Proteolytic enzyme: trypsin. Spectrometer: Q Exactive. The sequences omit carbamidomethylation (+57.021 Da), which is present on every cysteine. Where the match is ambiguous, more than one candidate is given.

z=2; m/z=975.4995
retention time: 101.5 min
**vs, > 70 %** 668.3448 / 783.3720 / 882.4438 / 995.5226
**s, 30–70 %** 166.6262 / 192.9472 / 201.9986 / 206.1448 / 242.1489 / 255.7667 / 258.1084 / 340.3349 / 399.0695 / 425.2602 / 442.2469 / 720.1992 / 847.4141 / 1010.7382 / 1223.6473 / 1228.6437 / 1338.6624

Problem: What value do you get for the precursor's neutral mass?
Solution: Mass (neutral) 1948.984 Da, computed as (m/z − 1.00728) × 2.

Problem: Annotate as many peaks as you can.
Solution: b2 242.1489 | internal-QE 258.1084 | y3 425.2602 | y5 668.3448 | y6 783.3720 | y7 882.4438 | y8 995.5226 | y11 1338.6624

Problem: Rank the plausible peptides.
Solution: LQQELDDLLVDQDHLR, 99%

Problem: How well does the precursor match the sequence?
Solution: Computed m/z 975.5000, giving -0.5 ppm error.